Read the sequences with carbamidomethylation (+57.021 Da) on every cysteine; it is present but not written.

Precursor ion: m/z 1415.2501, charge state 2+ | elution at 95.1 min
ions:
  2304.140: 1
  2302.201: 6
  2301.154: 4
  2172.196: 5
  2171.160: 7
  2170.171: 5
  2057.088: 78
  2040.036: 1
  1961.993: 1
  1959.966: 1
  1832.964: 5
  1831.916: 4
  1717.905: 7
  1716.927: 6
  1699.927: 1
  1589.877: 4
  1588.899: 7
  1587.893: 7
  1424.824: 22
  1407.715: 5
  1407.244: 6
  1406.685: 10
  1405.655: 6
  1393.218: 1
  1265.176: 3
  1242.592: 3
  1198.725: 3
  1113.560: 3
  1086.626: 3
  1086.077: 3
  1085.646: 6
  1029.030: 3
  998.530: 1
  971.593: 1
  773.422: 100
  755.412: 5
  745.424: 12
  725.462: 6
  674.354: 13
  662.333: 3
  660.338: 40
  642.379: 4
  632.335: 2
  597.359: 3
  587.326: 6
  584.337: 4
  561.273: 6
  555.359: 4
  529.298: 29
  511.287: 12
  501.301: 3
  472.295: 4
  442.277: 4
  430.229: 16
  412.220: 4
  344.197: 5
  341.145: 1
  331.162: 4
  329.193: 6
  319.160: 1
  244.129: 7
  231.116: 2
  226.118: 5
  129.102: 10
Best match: VSDKVMIPQDEYPEINFVGLLIGPR
P(correct): 99%
Also possible: n/a
Formula: C129H205N31O38S | Monoisotopic mass: 2828.4783 Da | Share of listed intensity explained: 79% | Cleavages seen: 15 of 24 | From protein: Splicing factor 1 (SF1, Q15637) | Position in protein: 136-160 | Organism: Homo sapiens | Precursor neutral mass: 2828.486 Da | Order not fixed by the main ion series: V1-K4, P8-Q9, P13-E14, F17-V18, G19-L20, G23-R25
Fragment matches: 226.118: internal-PQ; 231.116: internal-VM; 244.129: internal-DK; 329.193: y(3)+; 331.162: internal-SDK; 341.145: internal-PQD; 344.197: internal-VMI; 412.220: b(4)-H2O+; 430.229: b(4)+; 442.277: y(4)+; 472.295: internal-KVMI; 501.301: a(5)+; 511.287: b(5)-H2O+; 529.298: b(5)+; 555.359: y(5)+; 660.338: b(6)+; 725.462: y(7)+; 745.424: a(7)+; 755.412: b(7)-H2O+; 773.422: b(7)+; 971.593: y(9)+; 998.530: b(9)+; 1029.030: y(18)++; 1085.646: y(10)+; 1113.560: b(10)+; 1198.725: y(11)+; 1242.592: b(11)+; 1405.655: b(12)+; 1424.824: y(13)+; 1587.893: y(14)+; 1588.899: y(14)+ iso1; 1699.927: y(15)-NH3+; 1716.927: y(15)+; 2040.036: y(18)-NH3+; 2057.088: y(18)+; 2170.171: y(19)+; 2171.160: y(19)+ iso1; 2301.154: y(20)+

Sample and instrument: The sample under study is from Homo sapiens. Recorded for this sample: extract: whole proteome; method: triplex SILAC (light/medium/heavy), basic reversed-phase fractionation, Q Exactive; silac mix: light DMSO, medium lenalidomide 1 uM, heavy lenalidomide 10 uM; fraction: 03. Peptides were produced with trypsin as the protease. Frag. method: HCD.